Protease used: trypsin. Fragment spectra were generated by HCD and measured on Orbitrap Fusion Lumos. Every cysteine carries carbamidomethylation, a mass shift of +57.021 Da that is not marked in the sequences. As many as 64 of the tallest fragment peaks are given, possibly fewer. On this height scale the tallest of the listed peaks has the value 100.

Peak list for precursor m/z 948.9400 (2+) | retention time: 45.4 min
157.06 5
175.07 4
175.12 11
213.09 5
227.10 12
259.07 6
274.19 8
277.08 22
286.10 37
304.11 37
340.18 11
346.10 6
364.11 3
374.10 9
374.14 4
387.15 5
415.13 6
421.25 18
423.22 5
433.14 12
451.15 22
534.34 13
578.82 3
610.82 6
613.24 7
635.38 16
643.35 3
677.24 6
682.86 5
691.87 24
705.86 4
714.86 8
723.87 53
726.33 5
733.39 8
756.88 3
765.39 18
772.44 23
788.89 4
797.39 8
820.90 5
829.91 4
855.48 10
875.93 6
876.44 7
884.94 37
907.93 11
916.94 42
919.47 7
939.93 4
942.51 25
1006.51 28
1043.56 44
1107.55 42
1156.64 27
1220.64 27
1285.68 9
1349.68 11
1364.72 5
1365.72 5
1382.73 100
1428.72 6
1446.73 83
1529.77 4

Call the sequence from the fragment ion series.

Charge 2+ and m/z 948.9400 put the neutral mass of the precursor at 1895.865 Da.

y ions, from the C-terminus, starting at water plus a proton (19.018):
y1 175.12: +156.10 = R
y2 274.19: +99.07 = V
y3 421.25: +147.06 = F
y4 534.34: +113.09 = L/I
y5 635.38: +101.04 = T
y6 772.44: +137.06 = H
y7 919.47: +147.03 = M(+15.99)
y8 1006.51: +87.04 = S
y9 1107.55: +101.04 = T
y10 1220.64: +113.09 = L/I
y11 1349.68: +129.04 = E
y12 1446.73: +97.05 = P
Remainder from the last y ion to MH+: 450.14 = a stretch that the mass alone does not identify

Stepping through the b ions from the N-terminus, beginning from a proton (1.007):
b2 175.07: +174.06 = tentatively S + S
b3 304.11: +129.04 = E
b4 451.15: +147.04 = M(+15.99)
b6 677.24: +226.09 = tentatively E + P, order unknown

Combined: <174.06>EM(ox)PELTSM(ox)HTLFVR. These steps give only the mass of each gap. I and L are not distinguished.

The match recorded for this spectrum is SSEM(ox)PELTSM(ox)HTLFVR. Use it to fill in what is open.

Gap 174.06 -> SS (174.064)
The whole peptide comes to 1895.876 Da, against 1895.865 measured.

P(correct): 99%
What each peak is: y12-CH4SO at 1382.73; y12 at 1446.73; y12++ at 723.87; y9-CH4SO at 1043.56; precursor-CH4SO++ at 916.94; y9 at 1107.55; b3 at 304.11; b3-H2O at 286.10; y8 at 1006.51; y10-CH4SO at 1156.64; y10 at 1220.64; y8-CH4SO at 942.51; y12-CH4SO++ at 691.87; y6 at 772.44; b4 at 451.15; internal-EM(ox) at 277.08; y13-CH4SO++ at 765.39; y3 at 421.25; y5 at 635.38; y4 at 534.34; internal-PE at 227.10; b4-H2O at 433.14; internal-PEL at 340.18; y11 at 1349.68; y1 at 175.12; y7-CH4SO at 855.48; y11-CH4SO at 1285.68; y12-H2O++ at 714.86; y13++ at 797.39; y2 at 274.19; y7 at 919.47; b6-CH4SO at 613.24; b6 at 677.24; y12-H2O at 1428.72; y10++ at 610.82; internal-EM(ox)-H2O at 259.07; internal-SEM(ox)-H2O at 346.10; b7-CH4SO at 726.33; b2-H2O at 157.06; b4-CH4SO at 387.15; precursor-H2O++ at 939.93; b2 at 175.07; internal-EM(ox)P at 374.14; y13-CH4SO at 1529.77; internal-SEM(ox) at 364.11; y10-CH4SO++ at 578.82